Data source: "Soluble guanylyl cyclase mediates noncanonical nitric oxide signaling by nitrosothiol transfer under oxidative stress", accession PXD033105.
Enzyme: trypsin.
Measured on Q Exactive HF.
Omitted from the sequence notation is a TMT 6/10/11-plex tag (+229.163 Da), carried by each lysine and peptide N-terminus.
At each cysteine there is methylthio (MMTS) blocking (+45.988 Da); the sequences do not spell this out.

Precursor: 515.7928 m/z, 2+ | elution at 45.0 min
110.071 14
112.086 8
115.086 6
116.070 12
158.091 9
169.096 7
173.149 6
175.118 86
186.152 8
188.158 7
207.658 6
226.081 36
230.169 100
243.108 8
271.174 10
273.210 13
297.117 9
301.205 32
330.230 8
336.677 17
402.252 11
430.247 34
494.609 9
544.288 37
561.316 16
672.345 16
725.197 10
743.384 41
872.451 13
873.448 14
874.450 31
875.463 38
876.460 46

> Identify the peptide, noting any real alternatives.
AENQALR
Confidence: 98%

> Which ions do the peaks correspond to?
112.086 [immonium R-NH3], 158.091 [y1-NH3], 175.118 [y1], 230.169 [whole tag], 243.108 [int(NQ)], 271.174 [y2-NH3], 273.210 [a1], 301.205 [b1], 402.252 [a2], 430.247 [b2], 544.288 [b3], 672.345 [b4], 743.384 [b5]

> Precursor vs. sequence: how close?
The calculated value is m/z 515.7958, and the resulting error is -5.8 ppm.

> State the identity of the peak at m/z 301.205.
The m/z 301.205 peak is b1, meaning the first residue (A), charge 1+.

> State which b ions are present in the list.
b1, b2, b3, b4 and b5.